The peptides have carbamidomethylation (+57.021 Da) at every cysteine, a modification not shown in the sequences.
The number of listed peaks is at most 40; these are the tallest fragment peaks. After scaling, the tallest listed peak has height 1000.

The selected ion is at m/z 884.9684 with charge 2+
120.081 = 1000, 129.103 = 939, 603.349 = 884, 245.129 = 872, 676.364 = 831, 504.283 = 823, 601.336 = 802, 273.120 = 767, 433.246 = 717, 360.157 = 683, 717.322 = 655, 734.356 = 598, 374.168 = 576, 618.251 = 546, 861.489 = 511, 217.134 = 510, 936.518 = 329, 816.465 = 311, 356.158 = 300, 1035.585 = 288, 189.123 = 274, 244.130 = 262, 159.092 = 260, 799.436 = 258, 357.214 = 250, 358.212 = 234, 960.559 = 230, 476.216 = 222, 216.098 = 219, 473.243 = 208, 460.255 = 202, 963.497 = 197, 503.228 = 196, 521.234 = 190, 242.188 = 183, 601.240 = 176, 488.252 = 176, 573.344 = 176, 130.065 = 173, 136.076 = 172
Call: TGNTFNVVFIKDPFIG
ID confidence: 0.99
Calculated mass: 1767.9196 Da
Share of listed intensity explained: 64%
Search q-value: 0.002
Observed mass: 1767.922 Da
What each peak is:
120.081	F immonium
189.123	y2
216.098	int(NT)
217.134	int(PF-CO)
242.188	int(IK)
244.130	int(KD)
245.129	int(PF)
273.120	b3
356.158	b4-H2O
357.214	int(IKD)
358.212	int(PFI)
360.157	int(DPF)
374.168	b4
433.246	y4
460.255	y8-NH3^2+
488.252	int(KDPF)
503.228	b5-H2O
504.283	int(FIKD)
521.234	b5
618.251	b6-NH3
676.364	y6
717.322	b7-NH3
936.518	y8
1035.585	y9

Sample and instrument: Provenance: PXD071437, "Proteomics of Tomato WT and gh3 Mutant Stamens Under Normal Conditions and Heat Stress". The biological source of the sample is Solanum lycopersicum. Proteomes of tomato Micro-Tom wild type and gh3 mutant stamens are compared. Stamens from 10 mm buds were sampled under normal conditions and after 5 days of heat stress. The design tests genotype and heat effects. Sample conditions: strain: Micro-Tom; material: stamens from 10 mm floral buds. Digestion of the proteins employed trypsin. Spectrometer: Q Exactive.